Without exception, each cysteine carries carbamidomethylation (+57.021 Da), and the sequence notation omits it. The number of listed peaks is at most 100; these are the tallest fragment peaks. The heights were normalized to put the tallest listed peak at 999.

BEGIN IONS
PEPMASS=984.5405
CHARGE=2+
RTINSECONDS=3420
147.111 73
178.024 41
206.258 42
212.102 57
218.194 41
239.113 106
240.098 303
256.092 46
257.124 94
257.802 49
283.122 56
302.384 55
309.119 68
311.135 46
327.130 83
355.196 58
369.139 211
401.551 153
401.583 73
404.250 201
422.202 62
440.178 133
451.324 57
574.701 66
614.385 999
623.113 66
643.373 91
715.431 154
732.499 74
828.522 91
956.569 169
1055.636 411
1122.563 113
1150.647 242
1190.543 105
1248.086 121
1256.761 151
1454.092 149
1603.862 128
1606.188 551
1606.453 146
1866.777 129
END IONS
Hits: {"QQEAQQTVVQLTPISGLK": 0.90}
Precursor error: -1.2 ppm | Explained intensity: 51% | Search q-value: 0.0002
Fragment ions: 147.111 (y1) | 404.250 (y4) | 614.385 (y6) | 715.431 (y7) | 828.522 (y8) | 956.569 (y9) | 1055.636 (y10) | 257.124 (b2) | 239.113 (b2-18) | 240.098 (b2-17) | 369.139 (b3-17) | 440.178 (b4-17) | 1122.563 (b10-18) | 355.196 (int PISG)

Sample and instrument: Derived from Schistosoma mansoni. Experimental condition: material: esophageal fragment of adult worm; time: adult, 45 days after mouse infection. The digestion used trypsin. Spectrometer: Q Exactive HF.